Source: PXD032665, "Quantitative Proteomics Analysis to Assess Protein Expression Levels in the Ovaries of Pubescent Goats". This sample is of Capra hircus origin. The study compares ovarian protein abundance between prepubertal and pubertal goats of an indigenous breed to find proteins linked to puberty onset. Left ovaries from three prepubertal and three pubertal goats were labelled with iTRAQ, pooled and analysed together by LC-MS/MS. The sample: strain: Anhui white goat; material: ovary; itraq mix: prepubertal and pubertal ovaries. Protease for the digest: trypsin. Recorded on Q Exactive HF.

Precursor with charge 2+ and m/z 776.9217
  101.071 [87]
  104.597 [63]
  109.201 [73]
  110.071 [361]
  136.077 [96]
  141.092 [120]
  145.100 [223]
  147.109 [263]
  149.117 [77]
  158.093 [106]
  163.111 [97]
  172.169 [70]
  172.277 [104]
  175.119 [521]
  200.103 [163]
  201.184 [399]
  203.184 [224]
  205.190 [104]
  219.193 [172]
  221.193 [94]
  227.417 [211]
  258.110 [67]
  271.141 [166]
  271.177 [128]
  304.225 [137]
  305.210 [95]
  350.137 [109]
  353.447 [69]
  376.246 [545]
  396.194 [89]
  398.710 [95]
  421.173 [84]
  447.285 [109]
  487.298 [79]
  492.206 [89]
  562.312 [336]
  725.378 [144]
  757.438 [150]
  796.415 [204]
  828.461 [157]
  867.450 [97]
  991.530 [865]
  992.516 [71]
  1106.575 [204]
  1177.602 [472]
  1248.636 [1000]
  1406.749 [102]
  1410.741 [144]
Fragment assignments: [(1248.636, "b10-NH3"), (991.530, "y9"), (376.246, "b1"), (175.119, "y1"), (1177.602, "y11"), (562.312, "b3"), (1106.575, "y10"), (796.415, "b5"), (271.141, "internal AAQ"), (200.103, "internal AQ"), (828.461, "y8"), (757.438, "y7"), (725.378, "b4"), (271.177, "y2-NH3"), (350.137, "internal ADY"), (447.285, "b2"), (158.093, "y1-NH3"), (867.450, "b6"), (136.077, "Y immonium"), (305.210, "tag ion"), (101.071, "Q immonium"), (421.173, "internal ADYA"), (487.298, "y4")]
Candidate peptides:
  (itraq8)-AADYAAQAAQLR - confident, 99%
Modified residues: an iTRAQ 8-plex tag on the N-terminus; Elemental formula: C60[13C]7H109N20[15N]O21; Monoisotopic mass: 1551.8312 Da; Mass error: -1.5 ppm; Intensity explained: 63%; Bonds covered: 8 of 11; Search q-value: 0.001; Residues whose order the peaks leave open: Q7-A8, A9-L11